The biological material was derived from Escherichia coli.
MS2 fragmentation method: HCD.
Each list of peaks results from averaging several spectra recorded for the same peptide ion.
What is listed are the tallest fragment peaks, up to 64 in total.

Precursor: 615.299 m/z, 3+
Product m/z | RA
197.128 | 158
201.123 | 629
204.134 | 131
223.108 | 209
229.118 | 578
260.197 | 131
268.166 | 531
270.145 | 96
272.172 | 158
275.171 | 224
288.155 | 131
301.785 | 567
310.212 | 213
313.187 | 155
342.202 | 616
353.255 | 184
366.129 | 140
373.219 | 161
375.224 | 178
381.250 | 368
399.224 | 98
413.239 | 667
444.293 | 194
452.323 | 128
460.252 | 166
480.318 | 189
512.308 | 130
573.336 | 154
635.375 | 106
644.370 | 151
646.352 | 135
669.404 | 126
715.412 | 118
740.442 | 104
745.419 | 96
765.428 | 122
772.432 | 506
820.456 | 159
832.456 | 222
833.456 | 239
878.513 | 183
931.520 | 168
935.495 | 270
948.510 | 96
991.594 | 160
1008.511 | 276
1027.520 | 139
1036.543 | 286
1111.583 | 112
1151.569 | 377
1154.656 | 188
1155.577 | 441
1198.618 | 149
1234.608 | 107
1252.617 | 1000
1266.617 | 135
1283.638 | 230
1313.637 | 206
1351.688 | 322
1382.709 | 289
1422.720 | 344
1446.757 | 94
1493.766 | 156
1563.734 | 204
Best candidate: DLIAVT(+79.97)DTYGAALSTPR [likely]; DLIAVTDT(+79.97)YGAALSTPR [long shot]
The site of the modification is ambiguous.
Fragment matches, taking the likeliest candidate:
  201.123 a2
  229.118 b2
  272.172 y2
  313.187 internal GAAL
  342.202 b3
  373.219 y3
  399.224 internal LSTP
  413.239 b4
  460.252 y4
  512.308 b5
  573.336 y5
  644.370 y6
  715.412 y7
  772.432 y8
  935.495 y9
  1036.543 y10
  1151.569 y11
  1234.608 y12-H3PO4